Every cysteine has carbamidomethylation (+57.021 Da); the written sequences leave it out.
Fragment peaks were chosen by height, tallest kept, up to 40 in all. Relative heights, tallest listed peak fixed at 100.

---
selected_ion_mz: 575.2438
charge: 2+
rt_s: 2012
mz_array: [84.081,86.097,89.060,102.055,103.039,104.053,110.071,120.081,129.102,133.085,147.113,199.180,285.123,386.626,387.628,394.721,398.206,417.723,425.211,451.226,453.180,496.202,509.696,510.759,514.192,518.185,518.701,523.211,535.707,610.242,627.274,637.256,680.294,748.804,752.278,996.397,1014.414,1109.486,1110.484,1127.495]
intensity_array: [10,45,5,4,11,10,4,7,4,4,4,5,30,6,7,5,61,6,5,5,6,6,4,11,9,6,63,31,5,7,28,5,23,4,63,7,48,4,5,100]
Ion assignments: y4 at 523.211; b5 at 627.274; imm. M at 104.053; imm. K-NH3 at 84.081; b5-NH3 at 610.242; y5 at 637.256; y1-H2O at 129.102; imm. H at 110.071; y1 at 147.113
Likeliest peptide: THHHNDNM(+15.99)K [25%]

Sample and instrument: Species: Plasmodium falciparum 3D7. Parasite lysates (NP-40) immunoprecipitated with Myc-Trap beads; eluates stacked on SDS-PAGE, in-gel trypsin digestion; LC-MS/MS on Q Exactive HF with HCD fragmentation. Experimental condition: genotype: episomal PfRbx1-myc expression; treatment: Myc-Trap immunoprecipitation; extract: anti-Myc immunoprecipitate eluate. Cleaved with trypsin. Acquisition details: instrument Q Exactive HF, fragmentation HCD.